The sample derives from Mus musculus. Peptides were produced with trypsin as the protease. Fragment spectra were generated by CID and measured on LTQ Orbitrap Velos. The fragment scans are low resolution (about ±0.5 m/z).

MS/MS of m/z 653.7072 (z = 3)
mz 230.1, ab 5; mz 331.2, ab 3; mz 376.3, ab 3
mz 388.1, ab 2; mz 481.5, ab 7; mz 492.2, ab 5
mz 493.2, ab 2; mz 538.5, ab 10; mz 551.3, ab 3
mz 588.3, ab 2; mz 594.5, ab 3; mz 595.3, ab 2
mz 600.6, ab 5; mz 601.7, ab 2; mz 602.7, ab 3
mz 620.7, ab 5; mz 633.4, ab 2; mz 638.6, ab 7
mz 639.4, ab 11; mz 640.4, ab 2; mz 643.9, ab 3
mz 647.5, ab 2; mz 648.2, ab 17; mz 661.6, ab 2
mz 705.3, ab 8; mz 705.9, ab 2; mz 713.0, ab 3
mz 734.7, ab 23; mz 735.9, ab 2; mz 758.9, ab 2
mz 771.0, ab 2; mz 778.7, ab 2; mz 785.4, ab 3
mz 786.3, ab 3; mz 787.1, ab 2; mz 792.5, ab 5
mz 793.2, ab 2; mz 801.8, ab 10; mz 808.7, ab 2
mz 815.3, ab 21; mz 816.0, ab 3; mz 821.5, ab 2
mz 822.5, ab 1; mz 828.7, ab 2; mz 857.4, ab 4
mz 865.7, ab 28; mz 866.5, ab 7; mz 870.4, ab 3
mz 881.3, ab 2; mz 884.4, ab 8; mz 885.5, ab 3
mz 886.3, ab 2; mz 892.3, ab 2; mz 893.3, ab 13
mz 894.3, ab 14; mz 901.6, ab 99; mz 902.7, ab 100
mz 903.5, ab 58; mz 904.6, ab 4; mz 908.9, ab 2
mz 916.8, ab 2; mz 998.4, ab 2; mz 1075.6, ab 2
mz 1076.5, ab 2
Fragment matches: y1 376.3, y4++ 538.5, y6++ 661.6, y7++ 705.3, y9++ 815.3, b1 331.2, b3 551.3, b5 785.4, b6 884.4, b9++ 792.5, precursor-H2O+++ 648.2, b6 iso1 885.5
Possible sequences:
1. [TMT6plex]-TGYSFVNC[Nethylmaleimide]K[TMT6plex]K[TMT6plex], probability 99%
Chemical formula: C81[13C]12H146N17[15N]3O23S | Calculated mass: 1958.0904 Da | Backbone bonds with an ion: 6 of 9 | Species: Mus musculus